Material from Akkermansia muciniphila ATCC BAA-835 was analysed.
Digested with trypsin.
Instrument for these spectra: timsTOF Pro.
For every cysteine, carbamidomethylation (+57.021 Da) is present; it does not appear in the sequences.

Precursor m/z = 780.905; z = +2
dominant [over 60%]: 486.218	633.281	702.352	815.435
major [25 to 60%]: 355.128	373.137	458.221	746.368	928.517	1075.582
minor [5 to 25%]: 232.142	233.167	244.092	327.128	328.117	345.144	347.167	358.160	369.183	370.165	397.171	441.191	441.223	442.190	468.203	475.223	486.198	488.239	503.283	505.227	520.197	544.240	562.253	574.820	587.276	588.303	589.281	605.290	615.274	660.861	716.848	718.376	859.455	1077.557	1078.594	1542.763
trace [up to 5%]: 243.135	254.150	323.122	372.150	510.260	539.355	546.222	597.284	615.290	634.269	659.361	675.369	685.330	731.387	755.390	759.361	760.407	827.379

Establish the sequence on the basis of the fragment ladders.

Converting the precursor at m/z 780.905 (2+) to neutral mass gives 1559.795 Da.

We read the y series from the C-terminus, starting from water plus a proton (19.018):
y2 232.142: +213.124 = possibly G + R, or N + V
y3 347.167: +115.025 = D
y4 475.223: +128.056 = Q
y5 588.303: +113.080 = L/I
y6 702.352: +114.049 = N
y7 815.435: +113.083 = L/I
y8 928.517: +113.082 = L/I
y9 1075.582: +147.065 = F
Spacing between the final y ion and MH+: 485.22 = an unread stretch

Reading from the N-terminal end, the b series starts at a proton (1.007):
b? 244.092: +243.085 = possibly D + Q, or E + N, or G + W
b? 373.137: +129.045 = E
b? 486.218: +113.081 = L/I
b? 633.281: +147.063 = F
b? 746.368: +113.087 = L/I
b? 859.455: +113.087 = L/I

Sequence with mass gaps: [243.085 Da]ELFLLNLQD[213.124 Da]. Mass does not tell L from I, so L stands for either.

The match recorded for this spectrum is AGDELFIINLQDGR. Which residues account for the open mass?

The gap of 243.085 is AGD, calculated 243.086.
The gap of 213.124 is GR, calculated 213.123.
Total: 1559.794 Da calculated, 1559.795 Da from the precursor.

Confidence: 99%
Assignments:
232.14	y2
243.14	internal-EL
244.09	b3
347.17	y3
355.13	b4-18
358.16	internal-DEL
373.14	b4
458.22	a5
468.20	b5-18
475.22	y4
486.22	b5
503.28	internal-ELFI
505.23	internal-DELF
588.30	y5
605.29	a6
615.27	b6-18
633.28	b6
659.36	y11^2
685.33	y6-17
702.35	y6
718.38	a7
746.37	b7
815.44	y7
859.46	b8
928.52	y8
1075.58	y9